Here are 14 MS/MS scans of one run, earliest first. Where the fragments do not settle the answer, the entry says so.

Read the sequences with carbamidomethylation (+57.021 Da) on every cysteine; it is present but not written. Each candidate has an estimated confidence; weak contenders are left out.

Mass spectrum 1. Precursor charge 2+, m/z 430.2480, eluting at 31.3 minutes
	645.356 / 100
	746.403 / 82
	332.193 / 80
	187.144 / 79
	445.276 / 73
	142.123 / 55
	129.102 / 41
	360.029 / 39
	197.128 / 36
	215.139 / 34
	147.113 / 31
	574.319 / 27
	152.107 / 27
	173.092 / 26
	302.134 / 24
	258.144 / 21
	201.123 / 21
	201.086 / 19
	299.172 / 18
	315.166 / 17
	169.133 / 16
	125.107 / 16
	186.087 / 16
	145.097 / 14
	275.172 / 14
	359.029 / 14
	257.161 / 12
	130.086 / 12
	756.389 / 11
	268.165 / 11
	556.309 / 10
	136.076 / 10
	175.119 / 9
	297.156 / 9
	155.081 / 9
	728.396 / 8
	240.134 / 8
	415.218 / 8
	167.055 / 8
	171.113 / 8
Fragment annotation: y1 (147.113), y2 (275.172), y3 (332.193), y4 (445.276), y5 (574.319), y6 (645.356), y7 (746.403), b2 (215.139), b4 (415.218), y1-H2O (129.102), y1-NH3 (130.086), y2-H2O (257.161), y2-NH3 (258.144), y3-NH3 (315.166), y5-H2O (556.309), y7-H2O (728.396), b2-H2O (197.128), b3-H2O (268.165), a2 (187.144), internal TA-CO (145.097), internal TA-H2O (155.081), internal IG (171.113), internal TA (173.092), internal GQ (186.087), internal AE (201.086), internal IGQ (299.172), internal TAE (302.134)
Possible peptides: {"LTAEIGQK": "99%"}

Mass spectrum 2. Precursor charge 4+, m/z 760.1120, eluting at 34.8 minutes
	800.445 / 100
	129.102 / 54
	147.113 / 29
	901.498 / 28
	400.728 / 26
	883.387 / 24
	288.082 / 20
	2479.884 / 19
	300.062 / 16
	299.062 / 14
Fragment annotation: y1 (147.113), y7 (800.445), y7++ (400.728), y8 (901.498), b3 (288.082), y1-H2O (129.102)
Possible peptides: {"GDDAQEKPKVEHEEGDDKETPSQDIIK": "60%"}

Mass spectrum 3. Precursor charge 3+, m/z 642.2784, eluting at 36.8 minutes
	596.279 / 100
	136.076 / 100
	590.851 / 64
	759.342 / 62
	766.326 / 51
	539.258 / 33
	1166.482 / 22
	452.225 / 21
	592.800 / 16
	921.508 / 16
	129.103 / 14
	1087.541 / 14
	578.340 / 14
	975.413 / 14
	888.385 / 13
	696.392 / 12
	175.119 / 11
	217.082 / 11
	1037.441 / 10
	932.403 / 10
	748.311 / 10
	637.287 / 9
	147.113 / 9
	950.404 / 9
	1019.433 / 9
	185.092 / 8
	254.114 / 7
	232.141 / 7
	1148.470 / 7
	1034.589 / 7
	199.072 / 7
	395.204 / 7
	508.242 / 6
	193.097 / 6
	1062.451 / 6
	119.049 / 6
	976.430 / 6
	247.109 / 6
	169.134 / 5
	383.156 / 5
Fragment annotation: y1 (175.119), y2 (232.141), y3 (395.204), y4 (452.225), y5 (539.258), y6 (596.279), y7 (759.342), y8 (888.385), y9 (975.413), y10 (1062.451), b4 (508.242), b5 (637.287), b6 (766.326), b8 (950.404), b9 (1037.441), b10 (1166.482), b6-H2O (748.311), b8-H2O (932.403), b9-H2O (1019.433), b10-H2O (1148.470), internal PS (185.092), internal SE-H2O (199.072), internal SE (217.082), imm. Y (136.076)
Possible peptides: {"KSEYEEPSSEYGSGYGR": "99%"}
Source protein: Uncharacterized protein (A0A3Q7FB67)

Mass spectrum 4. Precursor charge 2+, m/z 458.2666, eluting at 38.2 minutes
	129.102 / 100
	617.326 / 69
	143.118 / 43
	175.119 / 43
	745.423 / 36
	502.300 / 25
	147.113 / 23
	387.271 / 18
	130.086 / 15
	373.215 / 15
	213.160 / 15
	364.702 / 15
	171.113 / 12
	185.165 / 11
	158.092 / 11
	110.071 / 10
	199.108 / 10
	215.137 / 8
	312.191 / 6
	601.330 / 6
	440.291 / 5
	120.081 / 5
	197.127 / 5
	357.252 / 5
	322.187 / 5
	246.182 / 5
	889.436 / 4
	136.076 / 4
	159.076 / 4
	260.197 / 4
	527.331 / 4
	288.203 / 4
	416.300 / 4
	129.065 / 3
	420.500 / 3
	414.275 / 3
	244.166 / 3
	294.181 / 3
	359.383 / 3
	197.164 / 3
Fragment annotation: y1 (175.119), y3 (387.271), y4 (502.300), y5 (617.326), y6 (745.423), y6++ (373.215), b2 (171.113), y1-NH3 (158.092), y6-NH3++ (364.702), b4-NH3++ (199.108), a2 (143.118), internal LV-CO (185.165), internal LV (213.160)
Possible peptides: {"GLKDDLVR": "99%"}
Source protein: SAP domain-containing protein (LOC101245055, A0A3Q7G7U1)

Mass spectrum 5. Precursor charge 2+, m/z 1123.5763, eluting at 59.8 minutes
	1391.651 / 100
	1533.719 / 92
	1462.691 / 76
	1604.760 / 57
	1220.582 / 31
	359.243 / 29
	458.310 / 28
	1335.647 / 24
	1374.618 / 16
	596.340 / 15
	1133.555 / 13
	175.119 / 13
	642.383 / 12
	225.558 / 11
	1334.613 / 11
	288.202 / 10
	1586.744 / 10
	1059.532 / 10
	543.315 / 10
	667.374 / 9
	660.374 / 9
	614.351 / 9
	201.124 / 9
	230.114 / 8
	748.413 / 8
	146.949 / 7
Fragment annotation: y1 (175.119), y2 (288.202), y3 (359.243), y4 (458.310), y6 (660.374), y11 (1133.555), y12 (1220.582), y13 (1334.613), y14 (1391.651), y15 (1462.691), y16 (1533.719), y17 (1604.760), b2 (201.124), b6 (642.383), y14-NH3 (1374.618), y17-H2O (1586.744), internal TQ (230.114)
Possible peptides: {"VTVTQLAAAGNSGNSQSSDVALR": "99%"}
Source protein: RRM domain-containing protein (A0A3Q7EXW0)

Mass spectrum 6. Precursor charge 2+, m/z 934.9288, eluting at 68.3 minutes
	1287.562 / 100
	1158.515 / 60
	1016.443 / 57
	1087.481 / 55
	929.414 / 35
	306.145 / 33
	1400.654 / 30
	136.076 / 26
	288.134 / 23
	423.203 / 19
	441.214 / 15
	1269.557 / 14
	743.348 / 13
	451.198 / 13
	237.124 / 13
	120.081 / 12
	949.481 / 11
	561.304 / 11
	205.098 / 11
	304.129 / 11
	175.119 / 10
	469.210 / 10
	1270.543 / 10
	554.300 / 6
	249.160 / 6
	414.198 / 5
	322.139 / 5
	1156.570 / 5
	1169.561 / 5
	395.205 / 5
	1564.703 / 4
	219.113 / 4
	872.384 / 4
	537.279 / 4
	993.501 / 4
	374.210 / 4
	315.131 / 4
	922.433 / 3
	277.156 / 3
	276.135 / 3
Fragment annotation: y1 (175.119), y3 (395.205), y6 (743.348), y7 (872.384), y8 (929.414), y9 (1016.443), y10 (1087.481), y11 (1158.515), y12 (1287.562), y13 (1400.654), b2 (205.098), b3 (306.145), b4 (469.210), y12-H2O (1269.557), y12-NH3 (1270.543), b3-H2O (288.134), b4-H2O (451.198), b9-H2O (922.433), a4 (441.214), internal YI-CO (249.160), internal YI (277.156), internal GTY-H2O (304.129), internal GTY (322.139), imm. F (120.081), imm. Y (136.076)
Possible peptides: {"FGTYIEAASGENFSGYR": "99%"}
Source protein: SPX domain-containing protein (A0A3Q7IPT1)

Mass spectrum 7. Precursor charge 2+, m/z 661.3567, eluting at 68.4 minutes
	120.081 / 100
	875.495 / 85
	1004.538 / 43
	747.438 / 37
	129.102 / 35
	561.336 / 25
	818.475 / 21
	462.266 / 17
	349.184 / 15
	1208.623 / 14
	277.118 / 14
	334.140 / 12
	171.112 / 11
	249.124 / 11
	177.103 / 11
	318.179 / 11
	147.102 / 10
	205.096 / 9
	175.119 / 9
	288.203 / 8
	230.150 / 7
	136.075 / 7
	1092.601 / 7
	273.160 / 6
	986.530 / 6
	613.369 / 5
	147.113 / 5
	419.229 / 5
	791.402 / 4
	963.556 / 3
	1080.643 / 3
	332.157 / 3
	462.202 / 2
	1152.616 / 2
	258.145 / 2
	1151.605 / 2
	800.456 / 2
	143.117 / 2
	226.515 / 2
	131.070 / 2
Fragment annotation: y1 (175.119), y3 (349.184), y4 (462.266), y5 (561.336), y7 (747.438), y8 (818.475), y9 (875.495), y10 (1004.538), y11 (1151.605), y12 (1208.623), b2 (171.112), b3 (318.179), y3-NH3 (332.157), y8-H2O (800.456), y10-H2O (986.530), a2 (143.117), internal GF-CO (177.103), internal GF (205.096), internal FE-CO (249.124), internal ASV (258.145), internal FE (277.118), internal GFE (334.140), imm. F (120.081), y11 isotope (1152.616)
Possible peptides: {"LGFEGASVVISSR": "99%"}
Source protein: Tropinone reductase-like 3 (LOC101264111, A0A3Q7GRP7)

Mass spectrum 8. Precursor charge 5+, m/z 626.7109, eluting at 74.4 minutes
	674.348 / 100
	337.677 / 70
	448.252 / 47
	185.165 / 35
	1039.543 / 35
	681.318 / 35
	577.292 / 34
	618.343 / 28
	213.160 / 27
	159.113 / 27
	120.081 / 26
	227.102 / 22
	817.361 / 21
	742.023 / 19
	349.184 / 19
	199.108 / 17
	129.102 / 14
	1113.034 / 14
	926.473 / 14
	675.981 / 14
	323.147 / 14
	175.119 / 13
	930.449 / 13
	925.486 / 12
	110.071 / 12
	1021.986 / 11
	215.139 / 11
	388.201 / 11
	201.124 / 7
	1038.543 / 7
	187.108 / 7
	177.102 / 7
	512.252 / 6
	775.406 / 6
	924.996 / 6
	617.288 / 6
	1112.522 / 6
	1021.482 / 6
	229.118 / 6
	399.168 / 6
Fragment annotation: y1 (175.119), y3 (349.184), y4 (448.252), y5 (577.292), y6 (674.348), y6++ (337.677), y7++ (388.201), b3 (323.147), b5 (617.288), b7 (817.361), b8 (930.449), b17++ (1021.482), b17+++ (681.318), b19-H2O++ (1112.522), internal VS-CO (159.113), internal VS (187.108), internal TP (199.108), internal VT (201.124), internal TI (215.139), internal PE (227.102), internal DL (229.118), imm. H (110.071), imm. F (120.081), b17++ isotope (1021.986)
Possible peptides: {"ANHFFAELPDKDLHQYDVTITPEVSSR": "90%"}

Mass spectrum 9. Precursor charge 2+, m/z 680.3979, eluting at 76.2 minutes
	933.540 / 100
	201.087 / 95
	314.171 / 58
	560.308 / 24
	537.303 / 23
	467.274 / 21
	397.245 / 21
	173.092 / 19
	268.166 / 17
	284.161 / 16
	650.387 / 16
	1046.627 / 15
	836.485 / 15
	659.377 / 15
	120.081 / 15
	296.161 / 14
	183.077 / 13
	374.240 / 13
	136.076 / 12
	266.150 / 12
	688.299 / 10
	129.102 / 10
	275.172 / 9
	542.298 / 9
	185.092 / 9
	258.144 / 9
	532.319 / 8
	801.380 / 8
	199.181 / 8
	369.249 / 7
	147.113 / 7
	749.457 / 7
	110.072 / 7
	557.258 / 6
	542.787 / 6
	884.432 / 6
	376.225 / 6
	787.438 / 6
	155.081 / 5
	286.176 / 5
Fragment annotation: y1 (147.113), y2 (275.172), y3 (374.240), y4 (537.303), y5 (650.387), y6 (749.457), y7 (836.485), y8 (933.540), y8++ (467.274), y9 (1046.627), b2 (201.087), b3 (314.171), y1-H2O (129.102), y2-NH3 (258.144), b2-H2O (183.077), b3-H2O (296.161), a2 (173.092), a3 (286.176), internal PS (185.092), internal PSV-H2O (266.150), internal PSV (284.161), internal VIY (376.225), internal LPSV (397.245), internal PSVIY (560.308), internal PSVIYV (659.377), imm. Y (136.076)
Possible peptides: {"EAILPSVIYVQK": "99%"}
Source protein: W2 domain-containing protein (LOC101260819, A0A3Q7GQR0)

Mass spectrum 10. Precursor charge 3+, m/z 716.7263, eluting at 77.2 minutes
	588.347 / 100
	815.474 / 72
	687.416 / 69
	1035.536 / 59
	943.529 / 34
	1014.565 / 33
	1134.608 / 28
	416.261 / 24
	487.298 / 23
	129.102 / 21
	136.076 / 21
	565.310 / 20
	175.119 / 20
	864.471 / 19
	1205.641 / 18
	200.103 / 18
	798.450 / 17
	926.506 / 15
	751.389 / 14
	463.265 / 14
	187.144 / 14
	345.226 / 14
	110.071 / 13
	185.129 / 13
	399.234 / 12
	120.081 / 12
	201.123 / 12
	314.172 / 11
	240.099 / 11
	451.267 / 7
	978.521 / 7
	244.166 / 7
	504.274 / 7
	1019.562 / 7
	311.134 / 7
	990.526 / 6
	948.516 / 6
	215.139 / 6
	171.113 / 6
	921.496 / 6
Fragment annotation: y1 (175.119), y3 (345.226), y4 (416.261), y5 (487.298), y6 (588.347), y7 (687.416), y8 (815.474), y9 (943.529), y10 (1014.565), b2 (215.139), b4 (451.267), b5 (565.310), b6 (751.389), b7 (864.471), b8 (921.496), b9 (978.521), b10 (1035.536), b11 (1134.608), b12 (1205.641), y4-NH3 (399.234), y8-NH3 (798.450), y9-NH3 (926.506), y9-H2O++ (463.265), a2 (187.144), internal LG (171.113), internal AQ (200.103), internal VT (201.123), imm. H (110.071)
Possible peptides: {"TIVHNWLGGGVAQQVTAAGLR": "99%"}
Source protein: Beta-hexosaminidase (LOC101253853, A0A3Q7IRM3)

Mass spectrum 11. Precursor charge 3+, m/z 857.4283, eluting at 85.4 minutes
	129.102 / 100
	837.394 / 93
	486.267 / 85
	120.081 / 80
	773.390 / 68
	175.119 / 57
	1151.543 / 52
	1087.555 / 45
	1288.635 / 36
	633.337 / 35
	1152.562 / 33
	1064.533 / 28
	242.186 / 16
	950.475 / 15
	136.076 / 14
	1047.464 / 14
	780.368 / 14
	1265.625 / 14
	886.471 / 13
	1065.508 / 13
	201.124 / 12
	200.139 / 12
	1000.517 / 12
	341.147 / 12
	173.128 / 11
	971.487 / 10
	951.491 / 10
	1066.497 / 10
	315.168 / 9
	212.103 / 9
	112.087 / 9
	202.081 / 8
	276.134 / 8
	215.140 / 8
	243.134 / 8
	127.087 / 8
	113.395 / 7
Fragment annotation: y1 (175.119), y4 (486.267), y5 (633.337), y6 (780.368), y7 (837.394), y8 (950.475), y9 (1064.533), y10 (1151.543), b2 (242.186), b9 (971.487), y7-CH4SO (773.390), y8-CH4SO (886.471), y9-CH4SO (1000.517), y10-CH4SO (1087.555), b12-H2O (1288.635), internal SI-CO (173.128), internal SI (201.124), internal SN (202.081), internal PN (212.103), internal FQ (276.134), internal ISN (315.168), internal PNE (341.147), imm. R-NH3 (112.087), imm. F (120.081)
Possible peptides: {"LKPNEFQGGTFSISNLGM[Oxidation]FPVDR": "90%"}
Source protein: Dihydrolipoamide acetyltransferase component of pyruvate dehydrogenase complex (LOC101257033, A0A3Q7IPV0)

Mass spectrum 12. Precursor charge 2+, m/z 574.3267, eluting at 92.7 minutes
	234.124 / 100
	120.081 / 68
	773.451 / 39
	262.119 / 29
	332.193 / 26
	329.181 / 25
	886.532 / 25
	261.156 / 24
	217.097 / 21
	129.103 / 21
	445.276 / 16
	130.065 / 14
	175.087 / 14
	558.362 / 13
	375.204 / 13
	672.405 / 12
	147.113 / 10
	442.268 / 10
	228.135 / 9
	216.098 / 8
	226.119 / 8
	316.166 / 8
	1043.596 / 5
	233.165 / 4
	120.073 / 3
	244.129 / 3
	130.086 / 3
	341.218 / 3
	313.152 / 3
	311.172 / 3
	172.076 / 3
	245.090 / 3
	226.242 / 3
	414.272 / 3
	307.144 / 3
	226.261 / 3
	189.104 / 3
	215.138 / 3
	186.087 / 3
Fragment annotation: y1 (147.113), y2 (261.156), y3 (332.193), y4 (445.276), y5 (558.362), y6 (672.405), y7 (773.451), y8 (886.532), b2 (262.119), b3 (375.204), y1-H2O (129.103), y1-NH3 (130.086), y2-NH3 (244.129), b2-NH3 (245.090), a2 (234.124), internal AN (186.087), internal LT (215.138), internal TN (216.098), internal NL (228.135), internal LTN-H2O (311.172), internal LTN (329.181), internal NLL (341.218), internal LTNL (442.268), imm. F (120.081)
Possible peptides: {"NFLTNLLANK": "99%"}
Source protein: Activator of Hsp90 ATPase AHSA1-like N-terminal domain-containing protein (LOC101256232, A0A3Q7IJV9)

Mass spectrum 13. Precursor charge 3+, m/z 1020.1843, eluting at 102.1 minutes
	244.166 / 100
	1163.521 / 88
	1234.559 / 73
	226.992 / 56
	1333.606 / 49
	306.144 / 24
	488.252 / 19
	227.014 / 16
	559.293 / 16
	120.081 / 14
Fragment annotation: y2 (244.166), y11 (1163.521), y12 (1234.559), b5 (488.252), b6 (559.293)
Possible peptides: {"ATMLAAQSIQLGINDVVVAGGMENMSNVPK": "60%"}

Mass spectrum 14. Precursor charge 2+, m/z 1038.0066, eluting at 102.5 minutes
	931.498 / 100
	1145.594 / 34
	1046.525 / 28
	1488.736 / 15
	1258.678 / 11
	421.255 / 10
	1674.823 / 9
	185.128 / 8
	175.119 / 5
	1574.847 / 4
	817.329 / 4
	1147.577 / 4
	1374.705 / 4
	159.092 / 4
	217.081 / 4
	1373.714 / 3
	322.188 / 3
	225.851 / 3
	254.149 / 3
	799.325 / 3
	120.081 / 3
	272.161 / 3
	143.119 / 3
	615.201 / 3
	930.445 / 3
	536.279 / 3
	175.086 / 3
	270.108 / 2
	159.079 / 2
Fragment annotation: y1 (175.119), y2 (322.188), y3 (421.255), y4 (536.279), y8 (931.498), y9 (1046.525), y10 (1145.594), y11 (1258.678), y12 (1373.714), y13 (1488.736), y14 (1674.823), b2 (185.128), b3 (272.161), b7 (817.329), b3-H2O (254.149), b7-H2O (799.325), internal SE (217.081), imm. F (120.081), imm. W (159.092)
Possible peptides: {"LASEWDDIVDPNALDVFR": "99%"}
Source protein: Uncharacterized protein (A0A3Q7F3D3)

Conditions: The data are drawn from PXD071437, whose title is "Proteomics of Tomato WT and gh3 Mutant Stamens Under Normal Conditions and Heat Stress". The sample material stems from Solanum lycopersicum. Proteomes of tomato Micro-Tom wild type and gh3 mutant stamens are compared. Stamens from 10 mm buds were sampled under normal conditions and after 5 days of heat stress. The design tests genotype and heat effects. Conditions of this sample: strain: Micro-Tom; material: stamens from 10 mm floral buds. The peptides come from proteins digested with trypsin. Acquisition instrument: Q Exactive.